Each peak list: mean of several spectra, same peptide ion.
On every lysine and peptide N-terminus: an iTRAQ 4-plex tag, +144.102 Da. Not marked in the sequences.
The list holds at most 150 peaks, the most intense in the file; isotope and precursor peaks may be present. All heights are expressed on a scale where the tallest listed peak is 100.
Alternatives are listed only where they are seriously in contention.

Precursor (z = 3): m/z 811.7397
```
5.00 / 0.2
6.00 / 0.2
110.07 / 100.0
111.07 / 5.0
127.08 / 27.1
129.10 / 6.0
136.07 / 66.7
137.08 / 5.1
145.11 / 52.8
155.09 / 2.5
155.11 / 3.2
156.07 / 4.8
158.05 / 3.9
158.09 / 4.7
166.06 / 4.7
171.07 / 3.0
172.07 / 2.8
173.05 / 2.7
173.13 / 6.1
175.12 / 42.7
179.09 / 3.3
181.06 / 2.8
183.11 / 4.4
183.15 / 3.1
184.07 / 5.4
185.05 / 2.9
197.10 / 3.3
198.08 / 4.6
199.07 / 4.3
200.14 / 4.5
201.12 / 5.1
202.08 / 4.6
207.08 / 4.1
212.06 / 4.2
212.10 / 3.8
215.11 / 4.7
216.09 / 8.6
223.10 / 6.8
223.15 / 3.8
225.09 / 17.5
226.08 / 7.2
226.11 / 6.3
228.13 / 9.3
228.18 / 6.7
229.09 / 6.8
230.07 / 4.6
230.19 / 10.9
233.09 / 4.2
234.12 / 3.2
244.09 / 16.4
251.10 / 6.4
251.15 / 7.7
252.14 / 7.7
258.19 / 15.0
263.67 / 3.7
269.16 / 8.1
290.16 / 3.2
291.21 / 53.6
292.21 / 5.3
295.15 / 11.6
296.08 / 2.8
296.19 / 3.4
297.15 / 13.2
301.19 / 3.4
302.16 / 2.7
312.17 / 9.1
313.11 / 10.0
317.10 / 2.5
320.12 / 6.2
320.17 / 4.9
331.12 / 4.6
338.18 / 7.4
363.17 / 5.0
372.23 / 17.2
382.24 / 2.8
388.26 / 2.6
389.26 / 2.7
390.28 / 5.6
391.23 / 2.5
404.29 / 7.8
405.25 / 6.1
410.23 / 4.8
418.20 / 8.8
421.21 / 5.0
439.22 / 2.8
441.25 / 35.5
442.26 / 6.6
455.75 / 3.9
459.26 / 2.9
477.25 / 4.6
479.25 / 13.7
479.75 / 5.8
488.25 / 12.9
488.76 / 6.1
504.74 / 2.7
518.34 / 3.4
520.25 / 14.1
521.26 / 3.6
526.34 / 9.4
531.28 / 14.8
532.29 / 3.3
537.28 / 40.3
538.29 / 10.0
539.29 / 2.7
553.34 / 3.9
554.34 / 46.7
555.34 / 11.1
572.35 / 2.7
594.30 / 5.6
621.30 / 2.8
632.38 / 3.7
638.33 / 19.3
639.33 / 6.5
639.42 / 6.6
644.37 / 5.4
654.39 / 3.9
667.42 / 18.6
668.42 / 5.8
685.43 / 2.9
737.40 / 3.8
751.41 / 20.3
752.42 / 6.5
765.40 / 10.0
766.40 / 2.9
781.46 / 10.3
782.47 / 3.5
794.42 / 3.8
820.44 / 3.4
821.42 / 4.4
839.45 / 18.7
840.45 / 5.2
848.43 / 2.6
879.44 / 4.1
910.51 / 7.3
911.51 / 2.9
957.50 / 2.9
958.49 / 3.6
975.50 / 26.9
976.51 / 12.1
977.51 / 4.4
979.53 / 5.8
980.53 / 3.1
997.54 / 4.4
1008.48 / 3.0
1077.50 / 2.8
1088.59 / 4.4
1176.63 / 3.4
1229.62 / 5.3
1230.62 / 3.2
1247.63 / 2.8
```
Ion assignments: imm. H 110.07, imm. H isotope 111.07, imm. Y 136.07, imm. Y isotope 137.08, cleaved tag 145.11, y1-17 158.09, internal-SI-28 173.13, y1 175.12, internal-SI-18 183.11, internal-HS-28 197.10, internal-IN-28 200.14, internal-SI 201.12, internal-HS-18 207.08, internal-NE-28 216.09, internal-SY-28 223.10, internal-IH-28 223.15, internal-HS 225.09, internal-NE-18 226.08, internal-PQ 226.11, internal-IN 228.13, a1 230.19, internal-SY-18 233.09, internal-NE 244.09, internal-SY 251.10, internal-IH 251.15, b1 258.19, y2-17 295.15, y2 312.17, internal-NES-18 313.11, internal-SIH-18 320.17, internal-NES 331.12, internal-SIH 338.18, internal-PQH 363.17, b2 372.23, internal-HSLT 439.22, b3-98 441.25, b3-98 isotope 442.26, y8-18^2+ 479.25, y8-18^2+ isotope 479.75, y8^2+ 488.25, y8^2+ isotope 488.76, y4-17 520.25, y4-17 isotope 521.26, y4 537.28, y4 isotope 538.29, y4 2nd isotope 539.29, b4-98 554.34, b4-98 isotope 555.34, y5-17 621.30, y5 638.33, y5 isotope 639.33, b5-98 667.42, b5-98 isotope 668.42, a5 737.40, y6 751.41, y6 isotope 752.42, b5 765.40, b5 isotope 766.40, b6-98 781.46, b6-98 isotope 782.47, y7-18 820.44, y7-17 821.42, b6 879.44, b7-98 910.51, b7-98 isotope 911.51, y8-18 957.50, y8-17 958.49, y8 975.50, y8 isotope 976.51, y8 2nd isotope 977.51, b8-98 997.54, b7 1008.48, b8-18 1077.50, y9 1088.59, b10-98 1247.63
Top hit: INS[Phospho]LINESYSIHSLTPQHR [99%]
Mods: phosphorylation on S3; Formula: C100[13C]3H166N30[15N]O35P; Theoretical neutral mass: 2432.1971 Da; Order taken from the database: S3-I5, S8-S10, H12-S13, P16-Q17

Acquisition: Species of origin: Plasmodium falciparum. The data were collected using HCD fragmentation.